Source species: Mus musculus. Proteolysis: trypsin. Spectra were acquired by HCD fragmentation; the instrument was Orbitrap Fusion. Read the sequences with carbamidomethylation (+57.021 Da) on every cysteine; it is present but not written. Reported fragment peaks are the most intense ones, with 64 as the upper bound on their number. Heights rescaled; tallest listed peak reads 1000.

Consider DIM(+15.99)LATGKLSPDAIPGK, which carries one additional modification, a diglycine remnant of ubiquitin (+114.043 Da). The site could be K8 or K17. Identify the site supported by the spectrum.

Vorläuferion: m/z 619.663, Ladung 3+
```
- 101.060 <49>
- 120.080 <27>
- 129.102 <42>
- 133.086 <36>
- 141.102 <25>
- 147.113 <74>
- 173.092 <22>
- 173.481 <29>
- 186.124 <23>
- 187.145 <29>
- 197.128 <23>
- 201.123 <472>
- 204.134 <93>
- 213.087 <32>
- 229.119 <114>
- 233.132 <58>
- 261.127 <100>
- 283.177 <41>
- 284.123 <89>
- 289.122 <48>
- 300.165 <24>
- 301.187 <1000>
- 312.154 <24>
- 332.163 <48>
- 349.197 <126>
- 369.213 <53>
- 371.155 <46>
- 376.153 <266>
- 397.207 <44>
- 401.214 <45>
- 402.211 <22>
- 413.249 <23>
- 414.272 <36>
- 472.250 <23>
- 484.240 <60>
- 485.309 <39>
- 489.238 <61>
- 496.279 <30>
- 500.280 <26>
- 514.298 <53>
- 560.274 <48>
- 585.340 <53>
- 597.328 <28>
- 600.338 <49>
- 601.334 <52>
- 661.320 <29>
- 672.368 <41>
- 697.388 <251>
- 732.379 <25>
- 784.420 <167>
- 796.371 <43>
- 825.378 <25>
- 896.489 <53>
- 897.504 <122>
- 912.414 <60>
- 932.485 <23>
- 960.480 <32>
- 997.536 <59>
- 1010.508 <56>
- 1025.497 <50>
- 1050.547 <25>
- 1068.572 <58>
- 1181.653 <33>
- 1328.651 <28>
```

Result: site K8, DIM(+15.99)LATGK(+114.04)LSPDAIPGK. A modification at K8 accounts for y3 at 301.187, y7 at 697.388 and y8 at 784.420, whereas one at K17 does not.

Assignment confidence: almost certain
Annotation:
y1 +K: 147.113
y2 +G: 204.134
y3 +P: 301.187
y4 +I: 414.272
y5 +A: 485.309
y6 +D: 600.338
y7 +P: 697.388
y7 2+: 349.197
y8 +S: 784.420
y9 +L: 897.504
b2 +DI: 229.119
b3 +M(+15.99): 376.153
b4 +L: 489.238
b5 +A: 560.274
b6 +T: 661.320
b8 +GK(+114.04): 960.480
y1-H2O: 129.102
y2-H2O: 186.124
y3-H2O: 283.177
b3-CH4SO: 312.154
b5-CH4SO: 496.279
b6-CH4SO: 597.328
b8-CH4SO: 896.489
a2: 201.123
a8: 932.485
internal-AT: 173.092
internal-PD: 213.087
internal-IM(+15.99)-CO: 233.132
internal-IM(+15.99): 261.127
internal-PDA: 284.123
internal-GK(+114.04): 300.165
internal-M(+15.99)LA: 332.163
internal-SPDA: 371.155
internal-PDAI: 397.207
internal-TGK(+114.04): 401.214
internal-GK(+114.04)L: 413.249
internal-ATGK(+114.04): 472.250
internal-GK(+114.04)LS: 500.280
internal-TGK(+114.04)L: 514.298